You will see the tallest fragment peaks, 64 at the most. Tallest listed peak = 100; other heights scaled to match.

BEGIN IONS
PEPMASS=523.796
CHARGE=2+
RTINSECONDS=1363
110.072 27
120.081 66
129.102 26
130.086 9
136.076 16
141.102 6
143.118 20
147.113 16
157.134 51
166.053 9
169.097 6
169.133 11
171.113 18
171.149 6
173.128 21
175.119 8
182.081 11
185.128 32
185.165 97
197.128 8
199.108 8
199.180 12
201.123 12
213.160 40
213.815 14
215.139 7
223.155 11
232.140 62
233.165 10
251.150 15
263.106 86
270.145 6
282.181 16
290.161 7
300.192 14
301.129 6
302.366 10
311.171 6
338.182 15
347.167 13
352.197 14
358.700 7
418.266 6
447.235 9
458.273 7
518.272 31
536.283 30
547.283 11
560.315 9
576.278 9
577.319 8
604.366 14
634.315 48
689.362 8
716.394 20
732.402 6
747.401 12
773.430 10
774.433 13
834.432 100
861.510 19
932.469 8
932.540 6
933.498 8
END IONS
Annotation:
y1: 175.119
y2: 232.140
y3: 347.167
y5: 547.283
y6: 634.315
y7: 747.401
y8: 834.432
y9: 933.498
b2: 213.160
b3: 300.192
b3-H2O: 282.181
a2: 185.165
Putative IDs:
1. IVSISSIN(deam)GR (confidence 99%)
Modified residues: deamidation on N8 | Formula: C44H79N13O16 | Monoisotopic mass: 1045.5768 Da | Explained intensity: 35% | Bonds covered: 8 of 9 | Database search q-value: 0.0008 | Observed mass: 1045.577 Da

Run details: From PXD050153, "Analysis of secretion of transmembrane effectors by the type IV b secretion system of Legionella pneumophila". Sample source (organism): Legionella pneumophila. Proteins were digested with trypsin. Fragmentation: HCD; instrument: Q Exactive.